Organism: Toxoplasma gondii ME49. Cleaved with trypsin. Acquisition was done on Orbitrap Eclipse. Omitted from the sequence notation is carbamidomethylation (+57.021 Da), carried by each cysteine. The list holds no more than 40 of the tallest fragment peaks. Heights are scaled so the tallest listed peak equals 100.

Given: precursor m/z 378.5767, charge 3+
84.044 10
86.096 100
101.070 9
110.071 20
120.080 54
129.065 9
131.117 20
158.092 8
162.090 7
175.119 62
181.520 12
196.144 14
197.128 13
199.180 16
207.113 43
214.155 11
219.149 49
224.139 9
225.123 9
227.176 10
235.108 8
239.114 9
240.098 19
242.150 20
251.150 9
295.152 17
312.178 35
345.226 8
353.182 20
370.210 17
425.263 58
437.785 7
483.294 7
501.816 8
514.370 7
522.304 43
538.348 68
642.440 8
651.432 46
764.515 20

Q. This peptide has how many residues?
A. Length: 9 residues.

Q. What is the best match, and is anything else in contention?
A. LQQLLLLHR
Confidence in the match: near certain

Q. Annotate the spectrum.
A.
Q-NH3 immonium	84.044
L/I immonium	86.096
Q immonium	101.070
H immonium	110.071
y1-NH3	158.092
y1	175.119
int(LL-CO)	199.180
a2	214.155
b2-H2O	224.139
b2-NH3	225.123
int(LL)	227.176
b2	242.150
int(LH)	251.150
y2-NH3	295.152
y2	312.178
b3-NH3	353.182
b3	370.210
y3	425.263
b4	483.294
y4	538.348
y5	651.432
y6	764.515